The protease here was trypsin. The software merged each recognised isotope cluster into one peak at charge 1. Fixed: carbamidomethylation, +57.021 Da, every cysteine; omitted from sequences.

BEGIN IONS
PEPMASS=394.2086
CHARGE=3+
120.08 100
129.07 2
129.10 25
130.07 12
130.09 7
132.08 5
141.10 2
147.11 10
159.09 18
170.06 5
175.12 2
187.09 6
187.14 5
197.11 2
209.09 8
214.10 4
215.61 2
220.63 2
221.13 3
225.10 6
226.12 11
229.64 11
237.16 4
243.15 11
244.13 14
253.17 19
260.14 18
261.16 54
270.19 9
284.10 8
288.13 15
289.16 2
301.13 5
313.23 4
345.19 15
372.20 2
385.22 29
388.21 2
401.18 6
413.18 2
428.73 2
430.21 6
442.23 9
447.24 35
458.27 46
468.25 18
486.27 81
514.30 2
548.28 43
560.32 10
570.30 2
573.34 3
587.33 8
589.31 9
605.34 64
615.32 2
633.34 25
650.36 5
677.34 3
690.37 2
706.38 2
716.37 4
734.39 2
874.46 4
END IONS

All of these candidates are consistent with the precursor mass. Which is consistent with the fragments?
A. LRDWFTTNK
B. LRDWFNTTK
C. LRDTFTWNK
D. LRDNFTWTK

C, which is LRDTFTWNK. Matched b and y ion counts: 4 for A, 3 for B, 8 for C and 3 for D.

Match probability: 99%
Fragment annotation: 120.08: imm(F), 129.10: y1-H2O, 130.09: y1-NH3, 147.11: y1, 159.09: imm(W), 215.61: y3-NH3^2, 243.15: y2-H2O, 244.13: y2-NH3, 253.17: b2-NH3, 260.14: internal TW-CO, 261.16: y2, 270.19: b2, 288.13: internal TW, 301.13: internal WN, 385.22: b3, 388.21: p-H2O^3, 430.21: y3-NH3, 447.24: y3, 458.27: a4, 468.25: b4-H2O, 486.27: b4, 548.28: y4, 605.34: a5, 615.32: b5-H2O, 633.34: b5, 677.34: y5-H2O, 716.37: b6-H2O